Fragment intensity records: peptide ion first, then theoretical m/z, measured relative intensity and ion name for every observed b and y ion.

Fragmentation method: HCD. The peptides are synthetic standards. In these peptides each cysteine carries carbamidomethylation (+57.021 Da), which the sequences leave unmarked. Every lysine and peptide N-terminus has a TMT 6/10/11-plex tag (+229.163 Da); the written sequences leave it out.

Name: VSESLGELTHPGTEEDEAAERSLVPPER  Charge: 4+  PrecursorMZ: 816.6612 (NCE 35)
175.1190: 130 y1
329.2386: 40 b1
401.2143: 10 y3
416.2707: 10 b2
477.2800: 20 y8 2+
498.2671: 130 y4
545.3132: 40 b3
597.3355: 20 y5
612.8384: 50 y11 2+
632.3453: 70 b4
641.8456: 70 b10 2+
661.3203: 70 y18 3+
677.3597: 150 y12 2+
707.0065: 40 y19 3+
710.4196: 10 y6
718.8828: 10 b12 2+
734.8732: 30 y13 2+
745.4293: 80 b5
778.3838: 10 y21 3+
797.4516: 40 y7
799.3945: 50 y14 2+
802.4508: 90 b6
840.4052: 10 y23 3+
863.9158: 30 y15 2+
889.7698: 10 b23 3+
898.4492: 10 b15 2+
914.4396: 50 y16 2+
922.7925: 20 b24 3+
931.4934: 290 b7
942.9503: 140 y17 2+
953.5527: 10 y8
955.9627: 30 b16 2+
979.1354: 10 y27 3+
991.4767: 999 y18 2+
1020.4839: 20 b17 2+
1030.5085: 20 b27 3+
1044.5775: 140 b8
1060.0061: 60 y19 2+
1110.5300: 50 y20 2+
1145.6251: 230 b9
1167.0720: 10 y21 2+
1260.1040: 20 y23 2+
1282.6841: 30 b10
1353.7122: 10 y12

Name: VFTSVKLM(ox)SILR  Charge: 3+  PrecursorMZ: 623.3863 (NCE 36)
175.1190: 999 y1
288.2030: 52 y2
329.2386: 454 b1
401.2871: 91 y3
476.3070: 143 b2
488.3191: 117 y4
553.3519: 26 y7 2+
560.8602: 571 b6 2+
577.3547: 143 b3
617.4022: 493 b7 2+
635.3545: 13 y5
646.4021: 78 y9 2+
664.3867: 117 b4
690.9199: 130 b8 2+
696.9259: 65 y10 2+
734.4359: 246 b9 2+
748.4386: 39 y6
763.4551: 91 b5
770.4601: 195 y11 2+
790.9780: 156 b10 2+
847.5200: 156 b11 2+
1105.6964: 13 y7
1539.9130: 13 y11

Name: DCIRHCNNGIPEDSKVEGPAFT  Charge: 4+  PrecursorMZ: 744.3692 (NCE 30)
120.0655: 93 y1
267.1339: 221 y2
345.1971: 174 b1
433.8676: 46 b8 3+
435.2238: 105 y4
452.8748: 256 b9 3+
456.2396: 23 b5 2+
490.5695: 35 b10 3+
492.2453: 93 y5
621.2878: 23 y6
650.2979: 70 b8 2+
678.8086: 558 b9 2+
720.3563: 23 y7
735.3506: 999 b10 2+
752.3735: 488 b15 3+
753.3879: 93 y12 2+
785.3964: 546 b16 3+
828.4106: 929 b17 3+
838.4407: 23 y14 2+
847.4177: 743 b18 3+
848.3983: 139 b12 2+
879.7686: 58 b19 3+
903.4477: 918 b20 3+
905.9117: 128 b13 2+
952.4836: 81 y16 2+

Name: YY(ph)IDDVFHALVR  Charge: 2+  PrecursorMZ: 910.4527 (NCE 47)
175.1190: 719 y1
274.1874: 140 y2
387.2714: 130 y3
393.2336: 460 b1
421.2558: 90 y7 2+
458.3085: 160 y4
595.3674: 130 y5
636.2632: 330 b2
742.4359: 110 y6
749.3473: 90 b3
841.5043: 330 y7
864.3742: 240 b4
956.5312: 160 y8
979.4011: 999 b5
1078.4696: 230 b6
1225.5380: 110 b7

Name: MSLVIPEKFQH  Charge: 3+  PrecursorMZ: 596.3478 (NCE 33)
156.0768: 589 y1
284.1353: 40 y2
361.2107: 50 b1
394.7345: 80 y4 2+
431.2037: 60 y3
448.2427: 50 b2
507.7821: 749 y6 2+
561.3268: 450 b3
564.3242: 60 y7 2+
660.3952: 999 b4
678.9199: 210 b8 2+
713.9164: 20 y10 2+
752.4541: 260 b9 2+
773.4792: 470 b5
788.4617: 50 y4
816.4834: 669 b10 2+
917.5042: 40 y5
999.5746: 30 b7
1014.5570: 410 y6
1127.6411: 20 y7

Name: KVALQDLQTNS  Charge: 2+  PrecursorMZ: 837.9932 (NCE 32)
220.0928: 30 y2
321.1405: 30 y3
449.1991: 20 y4
499.8418: 100 b5 2+
557.3552: 999 b6 2+
587.4281: 80 b1
613.8973: 320 b7 2+
677.9266: 420 b8 2+
686.4965: 40 b2
728.4504: 90 b9 2+
757.5336: 60 b3
785.4719: 50 b10 2+
870.6177: 50 b4
998.6763: 40 b5
1113.7032: 110 b6
1226.7872: 50 b7
1354.8458: 30 b8

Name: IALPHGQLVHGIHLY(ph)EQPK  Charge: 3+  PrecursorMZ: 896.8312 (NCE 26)
343.2543: 280 b1
376.2757: 410 y1
414.2914: 340 b2
473.3285: 999 y2
527.3754: 789 b3
530.3292: 230 b8 2+
648.3929: 460 b10 2+
676.9036: 330 b11 2+
697.3575: 669 y9 2+
765.8870: 589 y10 2+
801.9752: 360 b13 2+
815.4212: 549 y11 2+
1044.5533: 380 b16 2+
1081.5591: 939 y16 2+
1086.5433: 310 y6
1108.5826: 470 b17 2+
1223.6023: 420 y7

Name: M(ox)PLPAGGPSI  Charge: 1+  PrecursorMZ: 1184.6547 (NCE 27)
316.1867: 50 y3
373.2082: 20 y4
377.2056: 420 b1
430.2296: 30 y5
474.2584: 30 b2
587.3424: 979 b3
598.3195: 719 y7
684.3952: 20 b4
711.4036: 30 y8
755.4323: 260 b5
808.4564: 999 y9
812.4538: 170 b6
869.4752: 270 b7
1053.5601: 60 b9

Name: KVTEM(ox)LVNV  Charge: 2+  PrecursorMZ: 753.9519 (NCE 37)
232.1292: 130 y2
331.1976: 20 y3
458.7970: 539 b4 2+
532.3148: 999 b5 2+
587.4281: 100 b1
588.8568: 669 b6 2+
638.3910: 240 b7 2+
686.4965: 50 b2
695.4124: 150 b8 2+
787.5442: 30 b3
916.5868: 110 b4
1063.6222: 60 b5
1176.7063: 50 b6
1275.7747: 10 b7

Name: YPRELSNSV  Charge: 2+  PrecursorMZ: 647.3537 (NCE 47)
118.0863: 100 y1
205.1183: 180 y2
319.1612: 10 y3
388.2186: 90 b4 2+
393.2336: 999 b1
406.1932: 10 y4
444.7607: 30 b5 2+
488.2767: 50 b6 2+
490.2863: 50 b2
545.2982: 60 b7 2+
588.8141: 20 b8 2+
646.3874: 10 b3
775.4300: 30 b4
804.4210: 20 y7
901.4738: 140 y8
1089.5890: 10 b7